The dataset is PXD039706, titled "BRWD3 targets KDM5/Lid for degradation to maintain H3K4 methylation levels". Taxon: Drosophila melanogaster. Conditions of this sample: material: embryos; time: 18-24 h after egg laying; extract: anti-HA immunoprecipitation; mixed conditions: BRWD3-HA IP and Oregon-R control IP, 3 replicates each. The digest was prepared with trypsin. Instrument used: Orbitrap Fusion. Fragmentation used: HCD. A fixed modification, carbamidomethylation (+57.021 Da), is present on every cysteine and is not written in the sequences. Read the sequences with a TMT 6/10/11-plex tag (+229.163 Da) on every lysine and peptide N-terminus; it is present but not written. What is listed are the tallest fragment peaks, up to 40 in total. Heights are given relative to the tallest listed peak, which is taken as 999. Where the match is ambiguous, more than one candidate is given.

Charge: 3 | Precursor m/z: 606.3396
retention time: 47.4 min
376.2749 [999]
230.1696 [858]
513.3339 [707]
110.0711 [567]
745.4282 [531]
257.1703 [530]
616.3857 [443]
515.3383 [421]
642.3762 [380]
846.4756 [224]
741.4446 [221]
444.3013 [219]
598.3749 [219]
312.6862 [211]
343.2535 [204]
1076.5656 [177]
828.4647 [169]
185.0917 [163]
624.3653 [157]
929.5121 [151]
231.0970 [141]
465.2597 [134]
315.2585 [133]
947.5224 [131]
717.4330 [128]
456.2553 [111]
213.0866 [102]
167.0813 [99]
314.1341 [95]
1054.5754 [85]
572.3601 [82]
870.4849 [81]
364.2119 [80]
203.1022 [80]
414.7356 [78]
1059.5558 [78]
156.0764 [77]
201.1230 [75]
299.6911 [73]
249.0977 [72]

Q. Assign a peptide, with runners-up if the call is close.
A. ITATETTEVEHK (confidence 0.99)

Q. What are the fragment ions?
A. 376.27 y1 | 230.17 tag ion | 513.33 y2 | 110.07 imm H | 745.43 b5 | 257.17 y2^2 | 616.39 b4 | 515.34 b3 | 642.38 y3 | 846.48 b6 | 741.44 y4 | 444.30 b2 | 598.37 b4-18 | 312.69 y3-18^2 | 343.25 b1 | 1076.57 b8 | 828.46 b6-18 | 185.09 int. TT-18 | 624.37 y3-18 | 929.51 b7-18 | 231.10 int. TE | 315.26 a1 | 947.52 b7 | 717.43 a5 | 213.09 int. TE-18 | 1054.58 y7-18 | 870.48 y5 | 203.10 int. TT

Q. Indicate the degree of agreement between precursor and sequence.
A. Since the calculated m/z is 606.3401, the error works out to -0.8 ppm.

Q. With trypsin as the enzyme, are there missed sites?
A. No site was missed.

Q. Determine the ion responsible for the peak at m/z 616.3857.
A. Peak m/z 616.3857 -> b4: the first 4 residues (ITAT), charge 1+.